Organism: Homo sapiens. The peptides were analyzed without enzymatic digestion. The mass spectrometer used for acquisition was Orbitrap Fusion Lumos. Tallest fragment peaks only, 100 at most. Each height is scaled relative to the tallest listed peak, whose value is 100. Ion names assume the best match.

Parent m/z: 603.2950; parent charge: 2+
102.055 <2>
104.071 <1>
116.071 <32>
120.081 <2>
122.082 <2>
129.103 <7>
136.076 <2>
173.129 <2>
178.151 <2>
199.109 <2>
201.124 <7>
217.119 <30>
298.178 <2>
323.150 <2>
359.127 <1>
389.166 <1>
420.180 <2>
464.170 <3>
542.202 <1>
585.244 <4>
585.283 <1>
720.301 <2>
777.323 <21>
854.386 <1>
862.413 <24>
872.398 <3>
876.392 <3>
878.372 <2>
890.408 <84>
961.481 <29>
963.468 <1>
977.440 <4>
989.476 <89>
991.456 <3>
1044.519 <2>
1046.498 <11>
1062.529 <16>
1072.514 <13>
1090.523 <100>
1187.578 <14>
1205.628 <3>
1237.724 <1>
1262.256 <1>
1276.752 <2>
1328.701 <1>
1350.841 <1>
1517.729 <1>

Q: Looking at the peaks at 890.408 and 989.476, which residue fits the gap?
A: The gap comes to 99.068. The residue that fits is valine (V), residue mass 99.068.

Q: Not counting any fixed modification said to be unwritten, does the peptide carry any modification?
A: No, there is none to report.

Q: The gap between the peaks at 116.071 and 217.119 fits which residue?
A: The gap amounts to 101.048; the matching residue is threonine (T) at residue mass 101.048.

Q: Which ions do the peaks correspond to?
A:
116.071	y1
217.119	y2
720.301	b6
777.323	b7
389.166	b7^2+
890.408	b8
989.476	b9
1090.523	b10
199.109	y2-H2O
298.178	y3-H2O
872.398	b8-H2O
1072.514	b10-H2O
862.413	a8
961.481	a9
1062.529	a10
173.129	internal VT-CO
201.124	internal VT
102.055	imm E

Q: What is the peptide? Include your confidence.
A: MERDSTGIVTP [very strong, 99%]

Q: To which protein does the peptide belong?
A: Ankyrin repeat domain-containing protein 17 (ANKRD17, O75179), residues 2500 to 2510.

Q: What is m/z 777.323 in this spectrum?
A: m/z 777.323 is labelled b7, which refers to the first 7 residues (MERDSTG), charge 1+.